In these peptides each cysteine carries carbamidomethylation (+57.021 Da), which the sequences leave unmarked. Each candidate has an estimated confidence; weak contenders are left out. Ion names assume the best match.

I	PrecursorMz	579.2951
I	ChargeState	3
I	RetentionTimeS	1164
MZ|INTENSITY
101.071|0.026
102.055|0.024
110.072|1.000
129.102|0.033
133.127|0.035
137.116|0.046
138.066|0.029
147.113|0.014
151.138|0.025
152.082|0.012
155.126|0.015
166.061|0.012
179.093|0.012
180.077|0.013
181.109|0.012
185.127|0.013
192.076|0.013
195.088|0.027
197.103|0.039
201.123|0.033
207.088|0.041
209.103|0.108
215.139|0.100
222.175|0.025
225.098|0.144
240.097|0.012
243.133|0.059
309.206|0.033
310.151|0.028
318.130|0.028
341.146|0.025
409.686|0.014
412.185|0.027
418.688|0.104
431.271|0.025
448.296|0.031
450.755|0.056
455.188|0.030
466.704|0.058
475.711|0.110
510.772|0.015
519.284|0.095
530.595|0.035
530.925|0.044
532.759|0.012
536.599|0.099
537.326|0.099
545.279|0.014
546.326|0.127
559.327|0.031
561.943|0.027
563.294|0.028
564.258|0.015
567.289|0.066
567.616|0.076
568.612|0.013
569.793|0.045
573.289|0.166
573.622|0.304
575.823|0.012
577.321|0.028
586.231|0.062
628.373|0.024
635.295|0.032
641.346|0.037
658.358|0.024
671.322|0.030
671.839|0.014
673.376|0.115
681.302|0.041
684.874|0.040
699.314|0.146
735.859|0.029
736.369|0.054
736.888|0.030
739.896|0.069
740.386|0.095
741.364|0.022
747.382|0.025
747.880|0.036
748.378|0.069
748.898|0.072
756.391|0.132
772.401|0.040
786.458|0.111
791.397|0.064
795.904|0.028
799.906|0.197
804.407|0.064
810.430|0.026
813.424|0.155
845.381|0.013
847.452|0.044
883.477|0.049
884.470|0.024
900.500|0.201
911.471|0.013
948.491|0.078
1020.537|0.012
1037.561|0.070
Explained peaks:
imm. Q 101.071
imm. E 102.055
imm. H 110.072
y1-H2O+ 129.102
y1+ 147.113
a2+ 197.103
b2-H2O+ 207.088
b2+ 225.098
int. STE 318.130
b7-H2O++ 409.686
b7++ 418.688
y3+ 431.271
y7++ 450.755
b4+ 455.188
b8-H2O++ 466.704
b8++ 475.711
y8-NH3++ 510.772
y8++ 519.284
y4+ 559.327
precursor-H2O+++ 573.289
precursor-NH3+++ 573.622
y9++ 575.823
b5+ 586.231
y10++ 641.346
a6+ 671.322
y5+ 673.376
b6-H2O+ 681.302
b6+ 699.314
y12-H2O++ 747.382
y12-NH3++ 747.880
y12++ 756.391
y6+ 786.458
y13-NH3++ 791.397
y13++ 799.906
y7-NH3+ 883.477
y7+ 900.500
y8-NH3+ 1020.537
y8+ 1037.561
Ranking:
1. HSTEMLHNLNQQRK (confidence 0.99)
Modifications: none | Theoretical neutral mass: 1734.8584 Da | Error: +2.9 ppm | Explained intensity: 59% | Bond coverage: 11 of 13 | Protein's organism: Homo sapiens | Residues the ladder does not order: T3-E4, Q12-R13

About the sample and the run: Sample origin: Homo sapiens. Experimental condition: extract: whole proteome; method: triplex SILAC (light/medium/heavy), basic reversed-phase fractionation, Q Exactive; silac mix: light DMSO, medium lenalidomide 1 uM, heavy lenalidomide 10 uM; fraction: 02. The peptides come from proteins digested with trypsin. Fragmentation mode: HCD.